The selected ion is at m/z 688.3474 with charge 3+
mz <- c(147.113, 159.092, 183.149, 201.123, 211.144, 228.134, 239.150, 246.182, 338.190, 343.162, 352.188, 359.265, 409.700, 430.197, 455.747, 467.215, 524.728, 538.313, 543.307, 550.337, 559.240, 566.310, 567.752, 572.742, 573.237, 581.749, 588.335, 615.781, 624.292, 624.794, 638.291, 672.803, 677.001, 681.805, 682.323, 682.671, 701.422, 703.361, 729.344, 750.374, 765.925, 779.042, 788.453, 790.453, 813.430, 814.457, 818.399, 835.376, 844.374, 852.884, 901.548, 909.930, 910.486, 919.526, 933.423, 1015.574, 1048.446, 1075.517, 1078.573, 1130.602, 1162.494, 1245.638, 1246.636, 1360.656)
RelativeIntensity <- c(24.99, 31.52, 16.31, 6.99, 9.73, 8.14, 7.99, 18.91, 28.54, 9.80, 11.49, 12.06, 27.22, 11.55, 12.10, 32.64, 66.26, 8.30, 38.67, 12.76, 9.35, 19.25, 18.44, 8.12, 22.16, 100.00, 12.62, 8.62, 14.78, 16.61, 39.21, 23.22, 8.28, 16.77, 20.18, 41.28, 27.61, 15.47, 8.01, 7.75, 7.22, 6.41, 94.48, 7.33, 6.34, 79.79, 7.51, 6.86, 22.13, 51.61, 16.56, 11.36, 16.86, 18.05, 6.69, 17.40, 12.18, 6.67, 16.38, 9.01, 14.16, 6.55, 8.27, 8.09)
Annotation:
147.11	y1
246.18	y2
359.27	y3
588.34	y5
701.42	y6
788.45	y7
1015.57	y9
1130.60	y10
1245.64	y11
1360.66	y12
566.31	b4
703.36	b5
352.19	b5++
818.40	b6
409.70	b6++
933.42	b7
467.22	b7++
1048.45	b8
524.73	b8++
1162.49	b9
581.75	b9++
638.29	b10++
681.81	b11++
852.88	b14++
239.15	b2-NH3
572.74	b9-H2O++
573.24	b9-NH3++
672.80	b11-H2O++
729.34	b12-H2O++
844.37	b14-NH3++
538.31	a4
682.67	p-NH3+++
201.12	int LS
228.13	int NL
343.16	int DNL
1246.64	y11 M+1
Likeliest peptide: VRYFHDDDNLSLNDLVK
Confidence: 99%
Runners-up: none
PTMs: none
Chemical formula: C91H139N25O30
Precursor mass error: +4.1 ppm
Share of listed intensity explained: 64%
Backbone bonds with an ion: 12 of 16
Source protein: CWF19-like protein 2 (CWF19L2, Q2TBE0)
Protein's organism: Homo sapiens
Measured neutral mass: 2062.020 Da
Order taken from the database: V1-F4, N13-D14

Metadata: The material is from Homo sapiens. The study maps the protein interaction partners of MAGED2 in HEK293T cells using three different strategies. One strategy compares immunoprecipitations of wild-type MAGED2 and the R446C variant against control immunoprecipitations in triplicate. Conditions of this sample: strain: HEK293T; material: cells. Protease used: trypsin. Fragmentation mode: HCD.